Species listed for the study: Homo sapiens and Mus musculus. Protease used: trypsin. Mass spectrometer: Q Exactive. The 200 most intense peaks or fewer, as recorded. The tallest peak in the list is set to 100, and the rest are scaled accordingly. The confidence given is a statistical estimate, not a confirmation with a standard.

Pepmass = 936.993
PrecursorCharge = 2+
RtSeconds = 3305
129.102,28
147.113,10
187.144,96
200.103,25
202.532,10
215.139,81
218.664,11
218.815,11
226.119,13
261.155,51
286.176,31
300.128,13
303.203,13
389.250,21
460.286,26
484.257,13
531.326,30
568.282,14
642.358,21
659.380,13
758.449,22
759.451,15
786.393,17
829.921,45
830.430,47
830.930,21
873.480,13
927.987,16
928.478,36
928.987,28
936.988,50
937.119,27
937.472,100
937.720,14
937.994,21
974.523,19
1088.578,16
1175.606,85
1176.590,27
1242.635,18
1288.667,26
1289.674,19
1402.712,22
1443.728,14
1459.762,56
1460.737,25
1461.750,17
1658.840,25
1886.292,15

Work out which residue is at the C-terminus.
K = lysine.

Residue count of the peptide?
The peptide is 18 residues long.

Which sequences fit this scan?
TIAQGNLSNTDVQAAKNK
Match confidence: 99%
Alternative assignments: none in contention

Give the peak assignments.
y1-H2O+ at 129.102, y1+ at 147.113, a2+ at 187.144, internal AQ at 200.103, b2+ at 215.139, y2+ at 261.155, b3+ at 286.176, internal QGN at 300.128, y3+ at 389.250, y4+ at 460.286, y5+ at 531.326, b6-NH3+ at 568.282, y6-NH3+ at 642.358, y6+ at 659.380, y7+ at 758.449, y7+ iso1 at 759.451, y16++ at 829.921, y16++ iso1 at 830.430, y16++ iso2 at 830.930, y8+ at 873.480, prec-H2O++ at 927.987, prec-NH3++ at 928.478, prec-NH3++ iso1 at 928.987, prec++ at 936.988, y9+ at 974.523, y10+ at 1088.578, y11+ at 1175.606, y12+ at 1288.667, y12+ iso1 at 1289.674, y13+ at 1402.712, y14+ at 1459.762, y16+ at 1658.840

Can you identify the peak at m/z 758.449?
m/z 758.449 is due to y7+, that is, the last 7 residues (VQAAKNK), charge 1+.

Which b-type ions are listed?
b2 and b3.

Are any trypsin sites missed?
1: after K16.